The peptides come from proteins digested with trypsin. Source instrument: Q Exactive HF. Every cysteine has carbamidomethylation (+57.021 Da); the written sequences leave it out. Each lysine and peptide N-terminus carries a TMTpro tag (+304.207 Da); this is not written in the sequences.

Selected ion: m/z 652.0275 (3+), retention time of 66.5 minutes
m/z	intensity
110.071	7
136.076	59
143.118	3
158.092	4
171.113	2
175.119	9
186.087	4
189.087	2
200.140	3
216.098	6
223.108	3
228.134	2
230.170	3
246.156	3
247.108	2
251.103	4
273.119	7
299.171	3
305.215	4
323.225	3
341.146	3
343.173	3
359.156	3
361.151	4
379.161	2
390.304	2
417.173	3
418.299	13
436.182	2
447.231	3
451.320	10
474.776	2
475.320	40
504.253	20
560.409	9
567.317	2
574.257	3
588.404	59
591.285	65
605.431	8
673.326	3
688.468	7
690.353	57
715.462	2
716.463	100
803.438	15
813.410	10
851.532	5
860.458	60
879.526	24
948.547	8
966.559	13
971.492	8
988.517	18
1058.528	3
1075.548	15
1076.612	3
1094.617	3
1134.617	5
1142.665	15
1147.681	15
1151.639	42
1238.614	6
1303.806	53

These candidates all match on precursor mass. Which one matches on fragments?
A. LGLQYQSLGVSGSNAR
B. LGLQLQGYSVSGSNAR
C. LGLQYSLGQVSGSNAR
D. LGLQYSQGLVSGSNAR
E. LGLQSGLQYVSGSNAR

D; LGLQYSQGLVSGSNAR. The b and y ions that match come to 15 for A, 11 for B, 15 for C, 19 for D and 11 for E.

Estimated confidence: 0.99
Identified fragments: 136.076: immonium Y | 143.118: GL-CO internal | 158.092: y1-NH3 | 171.113: GL internal | 175.119: y1 | 186.087: QG internal | 216.098: SQ internal | 223.108: YS-CO internal | 246.156: y2 | 251.103: YS internal | 273.119: SQG internal | 299.171: GLQ internal | 305.215: intact tag | 343.173: y3-NH3 | 361.151: QYS-H2O internal | 379.161: QYS internal | 390.304: a1 | 418.299: b1 | 436.182: YSQG internal | 447.231: y4 | 475.320: b2 | 504.253: y5 | 560.409: a3 | 574.257: y6-NH3 | 588.404: b3 | 591.285: y6 | 673.326: y7-NH3 | 688.468: a4 | 690.353: y7 | 716.463: b4 | 803.438: y8 | 851.532: a5 | 860.458: y9 | 879.526: b5 | 948.547: b6-H2O | 966.559: b6 | 971.492: y10-NH3 | 988.517: y10 | 1058.528: y11-NH3 | 1075.548: y11 | 1076.612: b7-H2O | 1094.617: b7 | 1134.617: b8-NH3 | 1151.639: b8 | 1238.614: y12